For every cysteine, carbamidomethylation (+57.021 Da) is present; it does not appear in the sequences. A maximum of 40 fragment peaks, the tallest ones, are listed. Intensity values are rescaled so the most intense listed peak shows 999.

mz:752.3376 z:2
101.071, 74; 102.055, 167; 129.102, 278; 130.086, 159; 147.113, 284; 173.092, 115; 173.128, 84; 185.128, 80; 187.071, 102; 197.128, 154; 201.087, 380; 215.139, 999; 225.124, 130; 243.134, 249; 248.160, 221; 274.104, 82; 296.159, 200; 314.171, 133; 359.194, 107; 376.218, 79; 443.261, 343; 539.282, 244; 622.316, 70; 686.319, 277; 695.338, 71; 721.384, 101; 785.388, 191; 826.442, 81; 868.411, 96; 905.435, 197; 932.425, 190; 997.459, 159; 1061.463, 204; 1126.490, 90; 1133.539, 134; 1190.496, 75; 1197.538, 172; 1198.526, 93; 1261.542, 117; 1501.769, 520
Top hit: EIAEEM[Oxidation]VM[Oxidation]YQTK
ID confidence: near certain
Monoisotopic mass: 1502.6633 Da
Share of listed intensity explained: 73%
Backbone bonds with an ion: 10 of 11
Measured neutral mass: 1502.661 Da
Peaks accounted for:
  147.11 y1
  248.16 y2
  376.22 y3
  539.28 y4
  686.32 y5
  785.39 y6
  932.43 y7
  1061.46 y8
  1190.50 y9
  1261.54 y10
  243.13 b2
  314.17 b3
  129.10 y1-H2O
  130.09 y1-NH3
  359.19 y3-NH3
  622.32 y5-CH4SO
  721.38 y6-CH4SO
  997.46 y8-CH4SO
  1197.54 y10-CH4SO
  225.12 b2-H2O
  296.16 b3-H2O
  102.06 a1
  215.14 a2
  173.09 internal AE-CO
  185.13 internal IA
  201.09 internal AE
  101.07 immonium Q

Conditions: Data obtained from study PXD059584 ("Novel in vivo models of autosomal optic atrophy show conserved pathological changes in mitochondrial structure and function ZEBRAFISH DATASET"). The sample under study is from Danio rerio. Conditions of this sample: material: larval heads. Cleaved with trypsin. Recorded on Q Exactive. These are deconvoluted peaks, so an ion of higher charge, the precursor included, can appear at its 1+ m/z.